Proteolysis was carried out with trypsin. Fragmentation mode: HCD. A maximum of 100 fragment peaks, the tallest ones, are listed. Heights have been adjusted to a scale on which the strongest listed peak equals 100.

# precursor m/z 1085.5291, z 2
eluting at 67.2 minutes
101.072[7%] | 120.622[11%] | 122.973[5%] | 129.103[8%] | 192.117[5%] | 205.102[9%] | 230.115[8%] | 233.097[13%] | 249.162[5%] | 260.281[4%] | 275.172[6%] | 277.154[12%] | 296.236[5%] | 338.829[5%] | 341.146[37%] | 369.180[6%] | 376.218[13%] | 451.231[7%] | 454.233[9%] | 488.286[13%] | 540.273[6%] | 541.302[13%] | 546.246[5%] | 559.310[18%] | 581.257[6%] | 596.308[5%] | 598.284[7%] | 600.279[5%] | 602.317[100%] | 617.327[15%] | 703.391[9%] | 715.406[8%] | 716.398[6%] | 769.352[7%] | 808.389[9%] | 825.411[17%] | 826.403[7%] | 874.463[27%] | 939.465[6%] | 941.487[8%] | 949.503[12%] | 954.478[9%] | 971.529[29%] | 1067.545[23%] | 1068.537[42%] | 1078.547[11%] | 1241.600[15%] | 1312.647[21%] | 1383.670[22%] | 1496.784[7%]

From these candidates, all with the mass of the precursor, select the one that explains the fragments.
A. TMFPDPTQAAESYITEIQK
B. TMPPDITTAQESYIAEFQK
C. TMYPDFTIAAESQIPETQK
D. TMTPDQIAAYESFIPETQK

(D)

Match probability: 0.99
Annotation:
101.072 immonium Q
129.103 y1-H2O
205.102 a2
233.097 b2
275.172 y2
341.146 internal PDQ
376.218 y3
454.233 internal PDQI
596.308 internal PDQIAA
602.317 y5
715.406 y6
769.352 b7-H2O
949.503 y8
1078.547 y9
1241.600 y10
1312.647 y11
1383.670 y12
1496.784 y13